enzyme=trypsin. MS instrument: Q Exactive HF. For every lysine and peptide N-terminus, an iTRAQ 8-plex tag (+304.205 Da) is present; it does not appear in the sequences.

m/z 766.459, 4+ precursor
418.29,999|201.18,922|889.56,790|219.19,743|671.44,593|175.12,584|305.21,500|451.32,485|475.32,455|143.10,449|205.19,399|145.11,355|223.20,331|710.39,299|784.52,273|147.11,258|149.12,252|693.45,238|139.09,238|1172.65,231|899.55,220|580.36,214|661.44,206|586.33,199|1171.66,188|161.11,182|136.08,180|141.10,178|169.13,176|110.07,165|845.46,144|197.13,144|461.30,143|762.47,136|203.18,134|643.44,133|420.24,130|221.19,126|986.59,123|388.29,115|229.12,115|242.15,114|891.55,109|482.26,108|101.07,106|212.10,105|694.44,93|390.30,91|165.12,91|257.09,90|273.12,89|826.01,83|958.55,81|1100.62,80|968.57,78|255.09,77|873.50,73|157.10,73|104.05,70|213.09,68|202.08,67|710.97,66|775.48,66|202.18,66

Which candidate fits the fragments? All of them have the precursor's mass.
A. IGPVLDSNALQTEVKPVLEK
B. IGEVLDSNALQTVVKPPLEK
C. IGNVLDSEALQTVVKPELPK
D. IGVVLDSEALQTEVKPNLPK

A, peptide IGPVLDSNALQTEVKPVLEK.

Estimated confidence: 0.99
Explained peaks:
* 101.07 = immonium Q
* 273.12 = int(SNA)
* 305.21 = tag ion
* 390.30 = a1
* 418.29 = b1
* 451.32 = y1
* 475.32 = b2
* 580.36 = y2
* 643.44 = a4
* 661.44 = y6²⁺
* 671.44 = b4
* 693.45 = y3
* 710.97 = y7²⁺
* 762.47 = int(TEVK)
* 775.48 = y8²⁺
* 784.52 = b5
* 826.01 = y9²⁺
* 889.56 = y5
* 899.55 = b6
* 968.57 = b7-H2O
* 986.59 = b7
* 1100.62 = b8
* 1171.66 = b9